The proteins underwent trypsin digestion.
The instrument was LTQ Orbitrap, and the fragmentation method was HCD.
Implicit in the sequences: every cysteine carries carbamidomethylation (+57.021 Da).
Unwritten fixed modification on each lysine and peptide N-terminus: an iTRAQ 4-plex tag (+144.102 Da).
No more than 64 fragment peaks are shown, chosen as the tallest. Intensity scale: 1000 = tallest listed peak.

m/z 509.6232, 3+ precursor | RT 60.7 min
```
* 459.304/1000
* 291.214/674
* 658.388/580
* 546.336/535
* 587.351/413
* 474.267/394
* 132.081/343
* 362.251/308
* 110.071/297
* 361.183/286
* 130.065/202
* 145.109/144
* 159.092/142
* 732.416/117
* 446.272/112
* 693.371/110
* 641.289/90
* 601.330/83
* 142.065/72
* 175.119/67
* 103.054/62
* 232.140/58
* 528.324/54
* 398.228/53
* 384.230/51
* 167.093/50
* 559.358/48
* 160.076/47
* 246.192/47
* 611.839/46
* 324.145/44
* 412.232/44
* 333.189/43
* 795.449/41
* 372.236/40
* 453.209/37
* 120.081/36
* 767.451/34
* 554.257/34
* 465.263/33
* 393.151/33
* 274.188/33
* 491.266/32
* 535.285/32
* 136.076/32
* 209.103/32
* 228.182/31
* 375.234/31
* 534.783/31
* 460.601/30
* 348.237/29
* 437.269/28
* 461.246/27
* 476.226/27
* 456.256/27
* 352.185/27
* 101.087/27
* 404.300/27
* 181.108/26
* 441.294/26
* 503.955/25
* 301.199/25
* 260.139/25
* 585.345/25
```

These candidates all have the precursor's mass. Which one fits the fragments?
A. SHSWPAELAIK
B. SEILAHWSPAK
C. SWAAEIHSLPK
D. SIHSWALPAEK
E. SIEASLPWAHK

Final answer: B, SEILAHWSPAK.

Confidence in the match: 0.99
Fragment ions:
y1+ +K 291.214
y2+ +A 362.251
y3+ +P 459.304
y4+ +S 546.336
y5+ +W 732.416
b1+ +S 232.140
b2+ +E 361.183
b3+ +I 474.267
b4+ +L 587.351
b5+ +A 658.388
b6+ +H 795.449
b6++ 398.228
b7++ +W 491.266
b8++ +S 534.783
y1-NH3+ 274.188
y3-H2O+ 441.294
y4-H2O+ 528.324
b3-H2O+ 456.256
a2+ 333.189
a3+ 446.272
a4+ 559.358
a6+ 767.451
int. AH-CO 181.108
int. AH 209.103
int. HW 324.145
imm. H 110.071
imm. W 159.092
intact tag 145.109
b8++ isotope 535.285